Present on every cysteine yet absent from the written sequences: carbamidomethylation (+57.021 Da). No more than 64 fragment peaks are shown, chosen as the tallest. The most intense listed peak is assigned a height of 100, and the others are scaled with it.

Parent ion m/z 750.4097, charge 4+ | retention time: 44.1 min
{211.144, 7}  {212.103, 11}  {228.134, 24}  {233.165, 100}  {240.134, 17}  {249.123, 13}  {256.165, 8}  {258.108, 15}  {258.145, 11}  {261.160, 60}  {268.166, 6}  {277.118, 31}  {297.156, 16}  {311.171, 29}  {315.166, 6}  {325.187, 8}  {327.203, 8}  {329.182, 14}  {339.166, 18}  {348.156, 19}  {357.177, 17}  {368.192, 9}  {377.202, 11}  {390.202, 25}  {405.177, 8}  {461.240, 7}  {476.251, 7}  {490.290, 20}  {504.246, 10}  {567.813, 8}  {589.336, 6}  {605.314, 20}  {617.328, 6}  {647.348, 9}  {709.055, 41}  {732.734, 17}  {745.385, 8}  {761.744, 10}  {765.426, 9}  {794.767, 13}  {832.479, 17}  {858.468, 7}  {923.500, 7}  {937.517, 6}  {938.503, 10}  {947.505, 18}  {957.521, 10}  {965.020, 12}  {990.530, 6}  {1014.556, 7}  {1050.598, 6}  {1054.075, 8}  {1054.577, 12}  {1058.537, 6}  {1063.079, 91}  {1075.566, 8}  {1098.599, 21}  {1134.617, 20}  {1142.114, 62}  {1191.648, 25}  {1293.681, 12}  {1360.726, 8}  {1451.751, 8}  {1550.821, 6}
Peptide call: IFEAGVVSAPVTVRPDATIQDVKDLTEK
Reliability: 99%
Modifications: none
Calculated monoisotopic mass: 2997.6023 Da
Bonds covered: 16 of 27
Species: Aliivibrio salmonicida
Precursor neutral mass: 2997.610 Da
Order not fixed by the main ion series: I1-F2, G5-V6, T12-D16, A17-I19, V22-K23, T26-K28
Fragment annotation: y3 = 377.202 | y4 = 490.290 | y5 = 605.314 | y7 = 832.479 | y8 = 947.505 | y9 = 1075.566 | y12 = 1360.726 | y17++ = 965.020 | y18++ = 1014.556 | y19++ = 1063.079 | y19+++ = 709.055 | y20++ = 1098.599 | y20+++ = 732.734 | y21++ = 1142.114 | y21+++ = 761.744 | y22++ = 1191.648 | y22+++ = 794.767 | b2 = 261.160 | b3 = 390.202 | b4 = 461.240 | b6 = 617.328 | y2-H2O = 258.145 | y9-NH3 = 1058.537 | y19-H2O++ = 1054.075 | a2 = 233.165 | a6 = 589.336 | int AGV = 228.134 | int FE-CO = 249.123 | int GVV = 256.165 | int EAG = 258.108 | int APV = 268.166 | int FE = 277.118 | int AGVV = 327.203 | int FEA = 348.156 | int IQD = 357.177 | int FEAG = 405.177 | y19-H2O++ isotope = 1054.577

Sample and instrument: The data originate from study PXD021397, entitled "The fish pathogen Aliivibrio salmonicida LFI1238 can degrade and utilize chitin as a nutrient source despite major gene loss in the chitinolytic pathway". The origin of the sample is Aliivibrio salmonicida LFI1238. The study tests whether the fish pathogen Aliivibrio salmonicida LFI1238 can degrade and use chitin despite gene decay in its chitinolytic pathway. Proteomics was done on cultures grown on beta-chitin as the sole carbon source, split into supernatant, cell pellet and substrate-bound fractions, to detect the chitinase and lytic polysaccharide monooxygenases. Sample details: strain: LFI1238; medium: minimal medium with 1% beta-chitin as sole carbon source; time: mid-exponential phase. The protease used was trypsin. Spectra from Q Exactive, fragmentation method HCD.